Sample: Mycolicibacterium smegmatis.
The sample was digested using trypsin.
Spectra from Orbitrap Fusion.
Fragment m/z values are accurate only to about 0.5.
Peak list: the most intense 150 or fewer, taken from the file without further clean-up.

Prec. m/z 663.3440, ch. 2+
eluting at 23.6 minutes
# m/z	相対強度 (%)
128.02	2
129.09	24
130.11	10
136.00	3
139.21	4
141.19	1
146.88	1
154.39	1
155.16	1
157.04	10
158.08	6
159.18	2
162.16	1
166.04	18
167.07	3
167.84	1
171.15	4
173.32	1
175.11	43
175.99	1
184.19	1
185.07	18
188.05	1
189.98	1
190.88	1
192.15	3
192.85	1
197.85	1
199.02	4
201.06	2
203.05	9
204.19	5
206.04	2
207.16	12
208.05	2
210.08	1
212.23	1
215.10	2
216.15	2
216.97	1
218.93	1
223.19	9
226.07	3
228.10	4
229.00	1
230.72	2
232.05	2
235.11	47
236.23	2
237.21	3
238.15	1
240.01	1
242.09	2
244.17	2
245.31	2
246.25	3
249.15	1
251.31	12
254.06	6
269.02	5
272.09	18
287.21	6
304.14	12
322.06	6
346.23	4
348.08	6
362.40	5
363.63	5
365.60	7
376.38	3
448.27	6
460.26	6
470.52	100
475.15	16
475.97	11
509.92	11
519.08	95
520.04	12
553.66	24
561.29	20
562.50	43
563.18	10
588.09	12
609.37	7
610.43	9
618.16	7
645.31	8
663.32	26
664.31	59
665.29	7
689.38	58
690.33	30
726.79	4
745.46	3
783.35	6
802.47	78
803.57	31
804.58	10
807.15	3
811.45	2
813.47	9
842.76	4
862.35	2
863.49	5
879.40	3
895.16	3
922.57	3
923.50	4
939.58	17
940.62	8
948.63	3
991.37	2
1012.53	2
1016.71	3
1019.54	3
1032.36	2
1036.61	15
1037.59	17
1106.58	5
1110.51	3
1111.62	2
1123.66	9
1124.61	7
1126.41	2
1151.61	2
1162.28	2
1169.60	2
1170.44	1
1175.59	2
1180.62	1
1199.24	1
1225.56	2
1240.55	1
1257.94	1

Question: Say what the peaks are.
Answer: 304.14 y2 +ER, 561.29 y5 +SAV, 689.38 y6 +Q, 802.47 y7 +L, 939.58 y8 +H, 470.52 y8 2+, 1036.61 y9 +P, 519.08 y9 2+, 1123.66 y10 +S, 562.50 y10 2+, 203.05 b2 +TT, 923.50 b9, 1151.61 b11 +VE, 157.04 y1-H2O, 287.21 y2-NH3, 922.57 y8-NH3, 1019.54 y9-NH3, 509.92 y9-H2O 2+, 1106.58 y10-NH3, 185.07 b2-H2O, 272.09 b3-H2O, 609.37 a6, 175.11 y1 or a2, 690.33 y6 M+1, 803.57 y7 M+1, 940.62 y8 M+1, 1124.61 y10 M+1

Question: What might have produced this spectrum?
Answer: TTSPHLQSAVER, 0.99

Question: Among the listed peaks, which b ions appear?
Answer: b2, b9 and b11.